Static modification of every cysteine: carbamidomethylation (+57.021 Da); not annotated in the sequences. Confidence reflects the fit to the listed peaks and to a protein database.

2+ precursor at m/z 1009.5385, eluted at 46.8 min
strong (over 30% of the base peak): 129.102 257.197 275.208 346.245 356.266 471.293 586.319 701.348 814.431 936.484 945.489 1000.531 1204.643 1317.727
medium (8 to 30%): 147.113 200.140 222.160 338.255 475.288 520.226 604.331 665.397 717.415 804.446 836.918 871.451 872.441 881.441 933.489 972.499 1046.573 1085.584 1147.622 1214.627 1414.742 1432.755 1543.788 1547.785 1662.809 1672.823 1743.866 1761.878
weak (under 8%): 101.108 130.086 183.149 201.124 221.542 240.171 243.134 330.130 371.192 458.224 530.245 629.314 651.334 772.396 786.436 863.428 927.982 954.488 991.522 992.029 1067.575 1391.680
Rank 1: KKVDDDLGTIESLEEAKK
Confidence: confident, 99%
PTMs: none
Chemical formula: C86H148N22O33
Calculated monoisotopic mass: 2017.0579 Da
Precursor error: +2.2 ppm
Matched intensity: 92%
Protein: Myosin-10 (MYH10, P35580)
Location: 1378-1395
Taxon: Homo sapiens
Precursor neutral mass: 2017.062 Da
Order not fixed by the main ion series: none
Labelled peaks: 101.108 -> a1; 129.102 -> y1-H2O; 130.086 -> y1-NH3; 147.113 -> y1; 200.140 -> int(AK); 201.124 -> int(SL); 240.171 -> b2-NH3; 243.134 -> int(IE); 257.197 -> b2; 275.208 -> y2; 330.130 -> int(VDD); 338.255 -> b3-H2O; 346.245 -> y3; 356.266 -> b3; 458.224 -> int(KVDD); 471.293 -> b4; 475.288 -> y4; 586.319 -> b5; 604.331 -> y5; 651.334 -> b12++; 701.348 -> b6; 717.415 -> y6; 772.396 -> b14++; 786.436 -> y7-H2O; 804.446 -> y7; 814.431 -> b7; 836.918 -> b15++; 863.428 -> b16-H2O++; 871.451 -> b8; 872.441 -> b16++; 881.441 -> y16++; 933.489 -> y8; 936.484 -> b17++; 945.489 -> y17++; 954.488 -> b9-H2O; 972.499 -> b9; 1000.531 -> prec-H2O++; 1046.573 -> y9; 1067.575 -> b10-H2O; 1085.584 -> b10; 1147.622 -> y10; 1204.643 -> y11; 1214.627 -> b11; 1317.727 -> y12; 1414.742 -> b13; 1432.755 -> y13; 1543.788 -> b14; 1547.785 -> y14; 1662.809 -> y15; 1672.823 -> b15; 1743.866 -> b16; 1761.878 -> y16

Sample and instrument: Sample: Homo sapiens. Sample details: material: kidney tissue; method: LC-MS/MS, Q Exactive HF. Digestion enzyme: trypsin. Precursors were fragmented using HCD.